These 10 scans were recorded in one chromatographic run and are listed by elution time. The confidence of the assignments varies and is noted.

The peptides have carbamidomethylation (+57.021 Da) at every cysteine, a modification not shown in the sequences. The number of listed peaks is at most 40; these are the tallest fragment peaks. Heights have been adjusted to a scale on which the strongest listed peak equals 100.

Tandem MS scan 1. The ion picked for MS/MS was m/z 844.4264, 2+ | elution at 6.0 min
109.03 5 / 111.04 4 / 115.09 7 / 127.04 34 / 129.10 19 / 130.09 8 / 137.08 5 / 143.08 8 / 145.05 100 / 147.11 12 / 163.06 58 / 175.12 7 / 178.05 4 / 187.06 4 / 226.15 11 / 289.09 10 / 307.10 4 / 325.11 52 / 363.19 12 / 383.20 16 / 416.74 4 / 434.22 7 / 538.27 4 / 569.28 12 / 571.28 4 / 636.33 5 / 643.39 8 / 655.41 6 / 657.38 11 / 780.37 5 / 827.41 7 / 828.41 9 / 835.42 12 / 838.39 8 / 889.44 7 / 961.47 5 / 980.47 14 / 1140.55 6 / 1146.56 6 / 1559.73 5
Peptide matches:
1. KPSQTGGAAGGGGGGLASEK picked at isotope +1 - probable
Formula: C68H115N23O27
Matched intensity: 19%
Bonds covered: 6 of 19
Stretches of unproven order: K1-P2, S3-A9, S18-E19
Peak annotations:
109.03 5 ? / 111.04 4 ? / 115.09 7 ? / 127.04 34 ? / 129.10 19 y(1)-H2O / 130.09 8 y(1)-NH3 / 137.08 5 ? / 143.08 8 ? / 145.05 100 ? / 147.11 12 y(1) / 163.06 58 ? / 175.12 7 ? / 178.05 4 ? / 187.06 4 ? / 226.15 11 b(2) / 289.09 10 ? / 307.10 4 ? / 325.11 52 ? / 363.19 12 y(3) / 383.20 16 ? / 416.74 4 ? / 434.22 7 y(4) / 538.27 4 ? / 569.28 12 ? / 571.28 4 ? / 636.33 5 ? / 643.39 8 ? / 655.41 6 ? / 657.38 11 ? / 780.37 5 ? / 827.41 7 ? / 828.41 9 ? / 835.42 12 parent-NH3++ / 838.39 8 b(10)-NH3 / 889.44 7 y(11) / 961.47 5 ? / 980.47 14 ? / 1140.55 6 b(15) / 1146.56 6 ? / 1559.73 5 ?

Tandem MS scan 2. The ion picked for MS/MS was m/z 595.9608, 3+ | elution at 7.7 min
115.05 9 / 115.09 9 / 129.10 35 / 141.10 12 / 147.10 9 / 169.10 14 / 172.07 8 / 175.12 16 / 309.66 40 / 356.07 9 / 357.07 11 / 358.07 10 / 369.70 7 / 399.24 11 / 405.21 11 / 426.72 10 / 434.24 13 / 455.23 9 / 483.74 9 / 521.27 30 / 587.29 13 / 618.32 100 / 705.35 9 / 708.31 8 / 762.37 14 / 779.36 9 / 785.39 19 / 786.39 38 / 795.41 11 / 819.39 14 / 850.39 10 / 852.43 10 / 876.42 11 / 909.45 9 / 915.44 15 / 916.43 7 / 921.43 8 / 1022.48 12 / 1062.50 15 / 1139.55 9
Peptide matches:
1. LERPGGAGGGGGGGSPSTTGR picked at isotope +1 - confident
Formula: C70H117N27O28
Matched intensity: 57%
Bonds covered: 12 of 20
Stretches of unproven order: L1-R3, P4-G8, T18-G20
Peak annotations:
115.05 9 int(GG) / 115.09 9 ? / 129.10 35 ? / 141.10 12 ? / 147.10 9 ? / 169.10 14 ? / 172.07 8 int(GGG) / 175.12 16 y(1) / 309.66 40 y(6)++ / 356.07 9 ? / 357.07 11 ? / 358.07 10 ? / 369.70 7 b(8)++ / 399.24 11 b(3) / 405.21 11 ? / 426.72 10 b(10)++ / 434.24 13 y(4) / 455.23 9 b(11)++ / 483.74 9 b(12)++ / 521.27 30 y(5) / 587.29 13 ? / 618.32 100 y(6) / 705.35 9 y(7) / 708.31 8 ? / 762.37 14 y(8) / 779.36 9 ? / 785.39 19 ? / 786.39 38 ? / 795.41 11 b(9) / 819.39 14 y(9) / 850.39 10 ? / 852.43 10 b(10) / 876.42 11 y(10) / 909.45 9 b(11) / 915.44 15 ? / 916.43 7 ? / 921.43 8 ? / 1022.48 12 ? / 1062.50 15 b(14)-H2O / 1139.55 9 ?

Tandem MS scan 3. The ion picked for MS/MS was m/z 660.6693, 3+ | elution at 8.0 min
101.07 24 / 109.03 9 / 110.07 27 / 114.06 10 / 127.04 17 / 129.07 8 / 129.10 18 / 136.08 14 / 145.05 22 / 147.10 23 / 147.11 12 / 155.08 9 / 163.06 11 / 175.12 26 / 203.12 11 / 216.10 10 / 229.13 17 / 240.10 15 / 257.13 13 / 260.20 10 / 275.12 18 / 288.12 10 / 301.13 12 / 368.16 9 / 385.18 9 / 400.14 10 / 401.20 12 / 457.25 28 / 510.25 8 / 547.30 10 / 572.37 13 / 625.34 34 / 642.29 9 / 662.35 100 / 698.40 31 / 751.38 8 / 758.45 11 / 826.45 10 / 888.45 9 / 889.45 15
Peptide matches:
1. QQQQQQQQQQPAAAAAAR picked at isotope +1 - probable
Formula: C79H131N31O29
Matched intensity: 23%
Bonds covered: 5 of 17
Stretches of unproven order: P11-A17
Peak annotations:
101.07 24 a(1) / 109.03 9 ? / 110.07 27 ? / 114.06 10 ? / 127.04 17 ? / 129.07 8 ? / 129.10 18 ? / 136.08 14 ? / 145.05 22 ? / 147.10 23 ? / 147.11 12 ? / 155.08 9 ? / 163.06 11 ? / 175.12 26 y(1) / 203.12 11 ? / 216.10 10 ? / 229.13 17 a(2) / 240.10 15 b(2)-NH3 / 257.13 13 b(2) / 260.20 10 ? / 275.12 18 ? / 288.12 10 ? / 301.13 12 ? / 368.16 9 b(3)-NH3 / 385.18 9 b(3) / 400.14 10 ? / 401.20 12 ? / 457.25 28 ? / 510.25 8 ? / 547.30 10 ? / 572.37 13 ? / 625.34 34 ? / 642.29 9 ? / 662.35 100 ? / 698.40 31 y(8) / 751.38 8 ? / 758.45 11 ? / 826.45 10 y(9) / 888.45 9 ? / 889.45 15 ?

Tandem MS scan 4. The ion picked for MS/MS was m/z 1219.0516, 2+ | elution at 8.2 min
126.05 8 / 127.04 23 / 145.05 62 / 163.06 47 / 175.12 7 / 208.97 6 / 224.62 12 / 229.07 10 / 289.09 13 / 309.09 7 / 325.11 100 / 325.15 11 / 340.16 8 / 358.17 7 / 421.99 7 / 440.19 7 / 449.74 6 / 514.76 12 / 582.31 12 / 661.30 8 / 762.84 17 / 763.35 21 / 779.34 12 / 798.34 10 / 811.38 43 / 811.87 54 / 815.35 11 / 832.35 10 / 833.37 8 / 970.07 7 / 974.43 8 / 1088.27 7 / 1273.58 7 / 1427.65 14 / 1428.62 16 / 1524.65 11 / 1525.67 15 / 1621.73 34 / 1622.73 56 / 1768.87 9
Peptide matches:
1. ATGGAAGGSGGAPPPGGGGGAAAGGGGGGNSNR picked at isotope +1 - probable
Formula: C94H150N38O39
Matched intensity: 31%
Bonds covered: 9 of 32
Stretches of unproven order: A1-A5, A6-A12, P15-G16, G17-A21, G27-N32
Peak annotations:
126.05 8 ? / 127.04 23 ? / 145.05 62 ? / 163.06 47 ? / 175.12 7 y(1) / 208.97 6 ? / 224.62 12 ? / 229.07 10 ? / 289.09 13 ? / 309.09 7 ? / 325.11 100 ? / 325.15 11 ? / 340.16 8 b(5)-H2O / 358.17 7 b(5) / 421.99 7 ? / 440.19 7 ? / 449.74 6 ? / 514.76 12 ? / 582.31 12 ? / 661.30 8 y(7) / 762.84 17 y(20)++ / 763.35 21 ? / 779.34 12 ? / 798.34 10 ? / 811.38 43 y(21)++ / 811.87 54 ? / 815.35 11 b(12) / 832.35 10 y(10) / 833.37 8 ? / 970.07 7 ? / 974.43 8 y(12) / 1088.27 7 ? / 1273.58 7 y(17) / 1427.65 14 y(19) / 1428.62 16 ? / 1524.65 11 ? / 1525.67 15 ? / 1621.73 34 y(21) / 1622.73 56 y(21) M+1 / 1768.87 9 ?

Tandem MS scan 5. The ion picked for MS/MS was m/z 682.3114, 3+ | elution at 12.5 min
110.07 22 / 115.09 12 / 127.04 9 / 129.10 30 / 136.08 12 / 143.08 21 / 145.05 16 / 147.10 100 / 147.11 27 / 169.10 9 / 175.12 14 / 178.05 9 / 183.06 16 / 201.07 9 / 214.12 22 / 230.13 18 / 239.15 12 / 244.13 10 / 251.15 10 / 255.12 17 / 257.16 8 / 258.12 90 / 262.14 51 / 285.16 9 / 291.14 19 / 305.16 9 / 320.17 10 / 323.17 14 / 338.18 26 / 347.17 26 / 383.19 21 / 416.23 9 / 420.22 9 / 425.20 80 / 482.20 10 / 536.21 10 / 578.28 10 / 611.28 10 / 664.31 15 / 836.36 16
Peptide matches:
1. AAAAAGSGHAGESAVEESAASSR picked at isotope +1 - likely
Peak annotations:
110.07 22 H immonium / 115.09 12 a(2) / 127.04 9 ? / 129.10 30 ? / 136.08 12 ? / 143.08 21 b(2) / 145.05 16 ? / 147.10 100 ? / 147.11 27 ? / 169.10 9 ? / 175.12 14 y(1) / 178.05 9 ? / 183.06 16 ? / 201.07 9 ? / 214.12 22 b(3) / 230.13 18 ? / 239.15 12 ? / 244.13 10 ? / 251.15 10 ? / 255.12 17 ? / 257.16 8 a(4) / 258.12 90 ? / 262.14 51 ? / 285.16 9 b(4) / 291.14 19 ? / 305.16 9 ? / 320.17 10 ? / 323.17 14 ? / 338.18 26 b(5)-H2O / 347.17 26 ? / 383.19 21 ? / 416.23 9 ? / 420.22 9 y(4) / 425.20 80 ? / 482.20 10 ? / 536.21 10 ? / 578.28 10 y(6) / 611.28 10 ? / 664.31 15 ? / 836.36 16 y(8)

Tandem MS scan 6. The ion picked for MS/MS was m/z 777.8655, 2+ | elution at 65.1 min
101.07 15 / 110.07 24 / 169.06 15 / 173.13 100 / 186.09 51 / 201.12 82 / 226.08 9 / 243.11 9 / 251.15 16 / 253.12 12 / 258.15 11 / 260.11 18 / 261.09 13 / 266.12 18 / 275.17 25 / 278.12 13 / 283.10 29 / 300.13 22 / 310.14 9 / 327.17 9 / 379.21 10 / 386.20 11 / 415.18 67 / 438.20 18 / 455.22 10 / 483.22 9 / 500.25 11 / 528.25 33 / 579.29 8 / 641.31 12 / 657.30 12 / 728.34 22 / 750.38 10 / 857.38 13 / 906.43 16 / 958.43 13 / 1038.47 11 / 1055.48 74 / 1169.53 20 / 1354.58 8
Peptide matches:
1. SLGQNPTEAELHQM - confident
Formula: C64H103N19O24S
Matched intensity: 77%
Bonds covered: 10 of 13
Stretches of unproven order: S1-L2, E10-L11, Q13-M14
Peak annotations:
101.07 15 Q immonium / 110.07 24 H immonium / 169.06 15 ? / 173.13 100 a(2) / 186.09 51 int(GQ) / 201.12 82 b(2) / 226.08 9 ? / 243.11 9 int(QN) / 251.15 16 int(LH) / 253.12 12 ? / 258.15 11 b(3) / 260.11 18 y(2)-H2O / 261.09 13 y(2)-NH3 / 266.12 18 int(HQ) / 275.17 25 ? / 278.12 13 y(2) / 283.10 29 ? / 300.13 22 int(GQN) / 310.14 9 ? / 327.17 9 ? / 379.21 10 int(LHQ) / 386.20 11 b(4) / 415.18 67 y(3) / 438.20 18 ? / 455.22 10 ? / 483.22 9 b(5)-NH3 / 500.25 11 b(5) / 528.25 33 ? / 579.29 8 b(6)-H2O / 641.31 12 int(PTEAEL) / 657.30 12 y(5) / 728.34 22 y(6) / 750.38 10 ? / 857.38 13 y(7) / 906.43 16 ? / 958.43 13 y(8) / 1038.47 11 y(9)-NH3 / 1055.48 74 y(9) / 1169.53 20 y(10) / 1354.58 8 ?

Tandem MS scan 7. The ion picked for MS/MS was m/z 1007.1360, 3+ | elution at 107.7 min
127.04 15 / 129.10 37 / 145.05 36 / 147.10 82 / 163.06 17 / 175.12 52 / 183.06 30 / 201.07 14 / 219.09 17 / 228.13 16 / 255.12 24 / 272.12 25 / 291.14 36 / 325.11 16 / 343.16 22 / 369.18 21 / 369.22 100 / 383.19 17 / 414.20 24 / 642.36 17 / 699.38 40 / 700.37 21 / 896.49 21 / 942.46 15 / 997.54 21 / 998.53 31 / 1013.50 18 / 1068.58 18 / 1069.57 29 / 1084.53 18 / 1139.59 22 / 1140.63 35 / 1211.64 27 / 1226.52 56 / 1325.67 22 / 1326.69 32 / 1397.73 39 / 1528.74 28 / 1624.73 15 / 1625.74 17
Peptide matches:
1. VWDLTTGAAGAGGSGSGSGGTDAAANEGPGDVVR picked at isotope +2 - possible
Peak annotations:
127.04 15 ? / 129.10 37 ? / 145.05 36 ? / 147.10 82 ? / 163.06 17 ? / 175.12 52 y(1) / 183.06 30 ? / 201.07 14 ? / 219.09 17 ? / 228.13 16 ? / 255.12 24 ? / 272.12 25 ? / 291.14 36 ? / 325.11 16 ? / 343.16 22 ? / 369.18 21 ? / 369.22 100 ? / 383.19 17 ? / 414.20 24 ? / 642.36 17 y(6) / 699.38 40 y(7) / 700.37 21 ? / 896.49 21 ? / 942.46 15 y(9) / 997.54 21 ? / 998.53 31 ? / 1013.50 18 y(10) / 1068.58 18 ? / 1069.57 29 ? / 1084.53 18 y(11) / 1139.59 22 ? / 1140.63 35 ? / 1211.64 27 ? / 1226.52 56 ? / 1325.67 22 ? / 1326.69 32 ? / 1397.73 39 ? / 1528.74 28 ? / 1624.73 15 ? / 1625.74 17 ?

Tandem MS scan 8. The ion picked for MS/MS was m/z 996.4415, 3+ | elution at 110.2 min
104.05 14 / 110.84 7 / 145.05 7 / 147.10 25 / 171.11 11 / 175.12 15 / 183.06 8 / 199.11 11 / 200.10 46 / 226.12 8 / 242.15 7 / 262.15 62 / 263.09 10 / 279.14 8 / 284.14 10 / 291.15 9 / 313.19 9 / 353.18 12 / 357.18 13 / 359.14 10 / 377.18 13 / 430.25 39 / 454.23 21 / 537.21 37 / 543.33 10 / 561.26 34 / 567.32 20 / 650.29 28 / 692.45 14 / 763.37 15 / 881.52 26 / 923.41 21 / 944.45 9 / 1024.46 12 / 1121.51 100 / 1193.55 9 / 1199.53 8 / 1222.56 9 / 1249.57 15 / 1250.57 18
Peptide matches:
1. AQLGADGFGGGGGGGGM(ox)GGGGGSGAPTCLLCDSR picked at isotope +3 - probable
Formula: C117H186N40O46S3
Matched intensity: 67%
Bonds covered: 12 of 33
Stretches of unproven order: A1-Q2, G4-S23, G24-A25
Peak annotations:
104.05 14 M immonium / 110.84 7 ? / 145.05 7 ? / 147.10 25 ? / 171.11 11 int(LG) / 175.12 15 y(1) / 183.06 8 ? / 199.11 11 int(PT) / 200.10 46 b(2) / 226.12 8 int(GAP) / 242.15 7 int(QL) / 262.15 62 y(2) / 263.09 10 ? / 279.14 8 ? / 284.14 10 ? / 291.15 9 ? / 313.19 9 b(3) / 353.18 12 b(4)-NH3 / 357.18 13 int(LGAD) / 359.14 10 int(PTC) / 377.18 13 y(3) / 430.25 39 ? / 454.23 21 ? / 537.21 37 y(4) / 543.33 10 ? / 561.26 34 y(9)++ / 567.32 20 ? / 650.29 28 y(5) / 692.45 14 ? / 763.37 15 y(6) / 881.52 26 ? / 923.41 21 y(7) / 944.45 9 ? / 1024.46 12 y(8) / 1121.51 100 y(9) / 1193.55 9 ? / 1199.53 8 ? / 1222.56 9 ? / 1249.57 15 y(11) / 1250.57 18 y(11) M+1

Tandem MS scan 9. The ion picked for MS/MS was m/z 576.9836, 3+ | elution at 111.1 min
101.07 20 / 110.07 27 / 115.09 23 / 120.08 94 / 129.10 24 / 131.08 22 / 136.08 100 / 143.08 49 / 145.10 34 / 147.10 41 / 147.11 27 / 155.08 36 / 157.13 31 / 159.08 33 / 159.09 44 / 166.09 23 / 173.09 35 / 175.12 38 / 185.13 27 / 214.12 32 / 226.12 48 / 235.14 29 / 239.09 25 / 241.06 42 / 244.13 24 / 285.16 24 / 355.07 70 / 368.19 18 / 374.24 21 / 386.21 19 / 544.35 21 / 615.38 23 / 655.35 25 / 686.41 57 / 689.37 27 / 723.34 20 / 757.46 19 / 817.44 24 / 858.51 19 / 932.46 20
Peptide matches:
1. ATAAAAAAEAATAAAAVGAVK picked at isotope +1 - confident
Formula: C73H126N22O26
Matched intensity: 36%
Bonds covered: 10 of 20
Stretches of unproven order: A1-T2, A6-A11, A16-V17, G18-V20
Peak annotations:
101.07 20 ? / 110.07 27 ? / 115.09 23 ? / 120.08 94 ? / 129.10 24 y(1)-H2O / 131.08 22 ? / 136.08 100 ? / 143.08 49 ? / 145.10 34 a(2) / 147.10 41 ? / 147.11 27 y(1) / 155.08 36 b(2)-H2O / 157.13 31 ? / 159.08 33 ? / 159.09 44 ? / 166.09 23 ? / 173.09 35 b(2) / 175.12 38 ? / 185.13 27 ? / 214.12 32 int(AAA) / 226.12 48 b(3)-H2O / 235.14 29 ? / 239.09 25 ? / 241.06 42 ? / 244.13 24 b(3) / 285.16 24 int(AAAA) / 355.07 70 ? / 368.19 18 b(5)-H2O / 374.24 21 y(4) / 386.21 19 b(5) / 544.35 21 y(6) / 615.38 23 y(7) / 655.35 25 ? / 686.41 57 y(8) / 689.37 27 ? / 723.34 20 ? / 757.46 19 y(9) / 817.44 24 ? / 858.51 19 y(10) / 932.46 20 ?

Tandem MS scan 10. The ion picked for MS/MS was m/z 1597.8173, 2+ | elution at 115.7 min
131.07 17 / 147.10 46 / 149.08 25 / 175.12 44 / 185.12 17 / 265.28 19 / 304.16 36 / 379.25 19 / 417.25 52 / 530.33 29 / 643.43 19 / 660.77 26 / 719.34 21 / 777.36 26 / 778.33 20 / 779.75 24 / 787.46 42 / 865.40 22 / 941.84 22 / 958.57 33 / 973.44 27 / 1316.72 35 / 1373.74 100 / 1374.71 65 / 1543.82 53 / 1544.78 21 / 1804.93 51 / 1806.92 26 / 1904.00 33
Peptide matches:
1. LADNCTGLQGFLVFNAVGGGTGSGLGSLLLER picked at isotope +1 - possible
2. LADN(deam)CTGLQGFLVFNAVGGGTGSGLGSLLLER - unlikely
Either deamidation, or the instrument picked a heavier isotope.
Peak annotations, assuming the first:
131.07 17 ? / 147.10 46 ? / 149.08 25 ? / 175.12 44 y(1) / 185.12 17 ? / 265.28 19 ? / 304.16 36 y(2) / 379.25 19 ? / 417.25 52 y(3) / 530.33 29 y(4) / 643.43 19 ? / 660.77 26 ? / 719.34 21 ? / 777.36 26 ? / 778.33 20 ? / 779.75 24 ? / 787.46 42 y(7) / 865.40 22 ? / 941.84 22 ? / 958.57 33 ? / 973.44 27 b(9) / 1316.72 35 y(14) / 1373.74 100 y(15) / 1374.71 65 ? / 1543.82 53 y(17) / 1544.78 21 ? / 1804.93 51 y(19) / 1806.92 26 ? / 1904.00 33 y(20)

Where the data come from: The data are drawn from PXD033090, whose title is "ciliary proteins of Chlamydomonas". The material is from Chlamydomonas reinhardtii. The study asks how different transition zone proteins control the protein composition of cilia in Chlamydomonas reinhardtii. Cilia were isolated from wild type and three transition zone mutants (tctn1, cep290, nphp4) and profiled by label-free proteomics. The sample: strain: 21gr (CC-1690, mt+); genotype: wild type; material: cilia. Protease used: trypsin. Setup: Q Exactive HF, HCD.